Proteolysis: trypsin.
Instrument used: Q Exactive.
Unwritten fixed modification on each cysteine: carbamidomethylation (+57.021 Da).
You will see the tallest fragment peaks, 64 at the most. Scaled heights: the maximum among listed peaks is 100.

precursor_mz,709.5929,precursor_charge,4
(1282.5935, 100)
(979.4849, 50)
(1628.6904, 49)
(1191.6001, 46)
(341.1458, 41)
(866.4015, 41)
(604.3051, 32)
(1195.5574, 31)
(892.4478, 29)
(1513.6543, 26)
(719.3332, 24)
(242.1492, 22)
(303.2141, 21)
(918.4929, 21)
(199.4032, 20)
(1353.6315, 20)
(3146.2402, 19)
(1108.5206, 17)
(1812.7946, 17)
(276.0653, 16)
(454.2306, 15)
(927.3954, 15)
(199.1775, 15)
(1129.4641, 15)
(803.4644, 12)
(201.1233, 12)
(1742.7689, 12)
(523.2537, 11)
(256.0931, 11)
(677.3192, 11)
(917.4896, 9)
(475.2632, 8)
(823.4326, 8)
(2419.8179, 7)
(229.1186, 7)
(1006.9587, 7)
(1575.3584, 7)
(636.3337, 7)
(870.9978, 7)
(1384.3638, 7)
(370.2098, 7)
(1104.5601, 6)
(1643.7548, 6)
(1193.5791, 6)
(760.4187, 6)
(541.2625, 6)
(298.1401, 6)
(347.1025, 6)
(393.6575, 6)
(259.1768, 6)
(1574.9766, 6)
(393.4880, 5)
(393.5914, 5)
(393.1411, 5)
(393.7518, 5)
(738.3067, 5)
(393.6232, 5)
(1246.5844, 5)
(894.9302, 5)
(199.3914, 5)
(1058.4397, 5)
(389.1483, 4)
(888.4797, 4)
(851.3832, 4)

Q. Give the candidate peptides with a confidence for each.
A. AGLQPGADISIALDCASSELFDEGDRK 0.99

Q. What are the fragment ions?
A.
201.1233,int IS
229.1186,int DI
242.1492,b3
276.0653,int DC
303.2141,y2
341.1458,int PGAD
347.1025,int DCA
370.2098,b4
389.1483,int LDC
454.2306,int PGADI
475.2632,y4
541.2625,int PGADIS
604.3051,y5
677.3192,y12^2
719.3332,y6
823.4326,b9
866.4015,y7
892.4478,b10-H2O
979.4849,y8
1006.9587,y18^2
1108.5206,y9
1195.5574,y10
1282.5935,y11
1353.6315,y12
1513.6543,y13
1628.6904,y14
1812.7946,y16

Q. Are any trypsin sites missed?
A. 1: after R26.

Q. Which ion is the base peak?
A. m/z 1282.5935 is labelled y11, which refers to the last 11 residues (SSELFDEGDRK), charge 1+.